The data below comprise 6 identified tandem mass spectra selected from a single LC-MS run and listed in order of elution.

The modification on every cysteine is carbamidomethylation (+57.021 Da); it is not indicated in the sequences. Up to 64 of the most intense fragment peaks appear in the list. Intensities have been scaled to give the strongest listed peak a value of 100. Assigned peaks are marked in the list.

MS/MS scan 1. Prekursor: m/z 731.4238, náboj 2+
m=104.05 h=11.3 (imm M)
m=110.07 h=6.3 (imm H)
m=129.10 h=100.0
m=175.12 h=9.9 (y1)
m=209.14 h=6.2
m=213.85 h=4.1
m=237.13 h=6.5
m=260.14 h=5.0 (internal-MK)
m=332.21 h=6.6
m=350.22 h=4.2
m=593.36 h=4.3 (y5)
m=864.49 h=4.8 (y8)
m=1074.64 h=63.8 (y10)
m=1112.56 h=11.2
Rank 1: AGMKPIATVPHALR - 0.90
Calculated mass: 1460.8286 Da | Precursor error: +3.0 ppm | Bond coverage: 4 of 13 | Order not shown by the fragments: A1-K4, P5-I6, A7-V9, P10-L13

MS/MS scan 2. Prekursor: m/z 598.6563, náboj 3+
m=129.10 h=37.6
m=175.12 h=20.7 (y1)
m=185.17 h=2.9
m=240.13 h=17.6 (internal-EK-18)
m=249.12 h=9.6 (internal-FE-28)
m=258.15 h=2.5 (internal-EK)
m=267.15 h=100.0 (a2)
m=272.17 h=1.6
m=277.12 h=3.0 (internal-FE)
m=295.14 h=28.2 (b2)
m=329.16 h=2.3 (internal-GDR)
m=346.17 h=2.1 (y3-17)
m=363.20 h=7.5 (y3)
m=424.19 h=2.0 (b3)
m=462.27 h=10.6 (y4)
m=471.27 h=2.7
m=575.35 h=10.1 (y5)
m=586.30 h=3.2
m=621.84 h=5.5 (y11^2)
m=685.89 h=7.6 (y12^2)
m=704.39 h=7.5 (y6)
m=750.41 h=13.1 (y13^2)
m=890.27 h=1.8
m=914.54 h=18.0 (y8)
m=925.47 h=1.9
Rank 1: FFEKGDRPLEIVSTR - 0.99
Calculated mass: 1792.9472 Da | Precursor error: -0.1 ppm | Bond coverage: 9 of 14 | Order not shown by the fragments: G5-R7, P8-L9, S13-T14

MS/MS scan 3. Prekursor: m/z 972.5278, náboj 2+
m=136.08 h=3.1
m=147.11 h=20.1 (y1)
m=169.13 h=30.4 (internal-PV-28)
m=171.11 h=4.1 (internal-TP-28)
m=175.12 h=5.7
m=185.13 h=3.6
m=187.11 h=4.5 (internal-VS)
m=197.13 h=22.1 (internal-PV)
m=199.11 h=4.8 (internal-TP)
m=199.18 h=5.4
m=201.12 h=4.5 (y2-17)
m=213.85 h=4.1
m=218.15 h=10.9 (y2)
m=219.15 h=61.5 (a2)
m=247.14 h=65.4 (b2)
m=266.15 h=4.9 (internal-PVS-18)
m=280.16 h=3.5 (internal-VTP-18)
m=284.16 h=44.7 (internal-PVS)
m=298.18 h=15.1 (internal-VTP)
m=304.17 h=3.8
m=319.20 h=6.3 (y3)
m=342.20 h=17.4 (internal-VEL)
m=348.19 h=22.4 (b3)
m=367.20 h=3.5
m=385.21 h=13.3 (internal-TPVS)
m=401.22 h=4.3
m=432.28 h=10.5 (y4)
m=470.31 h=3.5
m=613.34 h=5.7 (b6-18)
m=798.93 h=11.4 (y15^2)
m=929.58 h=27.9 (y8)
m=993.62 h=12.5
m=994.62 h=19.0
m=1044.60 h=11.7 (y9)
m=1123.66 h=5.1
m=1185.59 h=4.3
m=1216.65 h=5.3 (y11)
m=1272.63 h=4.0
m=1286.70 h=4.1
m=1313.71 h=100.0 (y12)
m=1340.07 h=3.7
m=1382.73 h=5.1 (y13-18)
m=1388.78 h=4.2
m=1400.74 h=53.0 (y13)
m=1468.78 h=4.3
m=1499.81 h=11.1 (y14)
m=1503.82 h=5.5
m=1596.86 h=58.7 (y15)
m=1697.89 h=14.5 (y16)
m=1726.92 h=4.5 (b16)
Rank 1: FVTPVSPGDDIRVELTAK - 0.99
Calculated mass: 1943.0364 Da | Precursor error: +2.4 ppm | Bond coverage: 12 of 17 | Order not shown by the fragments: F1-V2, G8-D9, I11-E14

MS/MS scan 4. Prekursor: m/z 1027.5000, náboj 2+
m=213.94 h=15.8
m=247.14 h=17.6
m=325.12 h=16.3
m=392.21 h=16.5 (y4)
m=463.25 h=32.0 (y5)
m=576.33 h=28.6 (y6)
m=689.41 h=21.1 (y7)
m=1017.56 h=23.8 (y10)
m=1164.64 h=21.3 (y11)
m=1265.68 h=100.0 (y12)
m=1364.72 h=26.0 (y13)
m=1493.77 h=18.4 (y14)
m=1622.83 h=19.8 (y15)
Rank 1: ADGSTEEVTFDNVIIATGSK - 0.99
Calculated mass: 2052.9851 Da | Precursor error: +0.1 ppm | Bond coverage: 10 of 19 | Order not shown by the fragments: A1-T5, D11-V13, T17-K20

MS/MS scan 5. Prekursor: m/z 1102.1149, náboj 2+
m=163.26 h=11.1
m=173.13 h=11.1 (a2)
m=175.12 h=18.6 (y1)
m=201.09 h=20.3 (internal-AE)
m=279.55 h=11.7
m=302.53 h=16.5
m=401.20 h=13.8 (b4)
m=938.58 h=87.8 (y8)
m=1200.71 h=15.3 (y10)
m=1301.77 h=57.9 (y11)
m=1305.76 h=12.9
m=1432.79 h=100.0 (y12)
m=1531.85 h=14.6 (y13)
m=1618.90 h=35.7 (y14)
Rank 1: SIAELASVMTVYPQVLINVR - 0.90
Calculated mass: 2202.2082 Da | Precursor error: +3.2 ppm | Bond coverage: 8 of 19 | Order not shown by the fragments: S1-E4, L5-A6, V11-Y12, P13-V19

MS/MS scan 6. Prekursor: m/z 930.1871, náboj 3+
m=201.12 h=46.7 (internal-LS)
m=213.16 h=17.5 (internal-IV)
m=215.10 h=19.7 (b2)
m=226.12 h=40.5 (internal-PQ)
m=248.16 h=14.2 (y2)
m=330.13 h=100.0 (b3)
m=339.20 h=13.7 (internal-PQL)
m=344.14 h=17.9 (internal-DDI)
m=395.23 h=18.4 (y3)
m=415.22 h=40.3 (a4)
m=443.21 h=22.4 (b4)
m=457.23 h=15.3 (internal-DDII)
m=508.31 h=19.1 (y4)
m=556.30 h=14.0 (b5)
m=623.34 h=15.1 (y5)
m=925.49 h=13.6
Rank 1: VDDIIVFPQLSKEELVQIVDLFTK - 0.90
Calculated mass: 2787.5310 Da | Precursor error: +3.0 ppm | Bond coverage: 8 of 23 | Order not shown by the fragments: V1-D2, V6-V19, T23-K24

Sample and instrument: The sample under study is from Microbacterium sp. The sample: strain: HG3. The peptides come from proteins digested with trypsin. Data acquired on Q Exactive HF.